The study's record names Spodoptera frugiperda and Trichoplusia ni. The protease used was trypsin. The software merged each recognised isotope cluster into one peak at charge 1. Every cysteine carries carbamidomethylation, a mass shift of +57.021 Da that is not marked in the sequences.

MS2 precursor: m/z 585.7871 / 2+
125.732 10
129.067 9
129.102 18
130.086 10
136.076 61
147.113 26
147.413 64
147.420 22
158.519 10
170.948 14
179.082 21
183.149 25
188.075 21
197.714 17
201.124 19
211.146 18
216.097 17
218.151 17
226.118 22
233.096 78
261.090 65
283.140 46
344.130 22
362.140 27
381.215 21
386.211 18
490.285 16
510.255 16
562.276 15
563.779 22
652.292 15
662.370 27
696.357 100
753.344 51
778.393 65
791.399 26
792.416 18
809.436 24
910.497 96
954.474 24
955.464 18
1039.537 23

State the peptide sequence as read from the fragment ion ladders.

In neutral form, the 2+ precursor at m/z 585.7871 has a mass of 1169.560 Da.

Series: y; read from: C-terminus; start: water plus a proton (19.018):
y1 147.113: +128.095 = K
y2 218.151: +71.038 = A
y3 381.215: +163.064 = Y
y4 510.255: +129.040 = E
y6 696.357: +186.102 = a gap, perhaps S + V
y7 809.436: +113.079 = L/I
y8 910.497: +101.061 = T
y9 1039.537: +129.040 = E
MH+ minus the last y ion: 131.03 = M

b ions: N-terminus first, starting mass one proton (1.007):
b2 261.090: +260.083 = a gap, perhaps E + M
b3 362.140: +101.050 = T

What the steps support is METL<gap 186.102>EYAK; they leave the rest open. Any L could be I.

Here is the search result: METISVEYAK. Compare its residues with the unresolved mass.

The gap of 186.102 is SV, calculated 186.100.
Total: 1169.564 Da calculated, 1169.560 Da from the precursor.

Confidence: high, 99%
Peaks accounted for: 147.113: y1+ | 218.151: y2+ | 381.215: y3+ | 510.255: y4+ | 696.357: y6+ | 809.436: y7+ | 910.497: y8+ | 1039.537: y9+ | 261.090: b2+ | 362.140: b3+ | 129.102: y1-H2O+ | 130.086: y1-NH3+ | 201.124: y2-NH3+ | 792.416: y7-NH3+ | 344.130: b3-H2O+ | 233.096: a2+ | 136.076: imm Y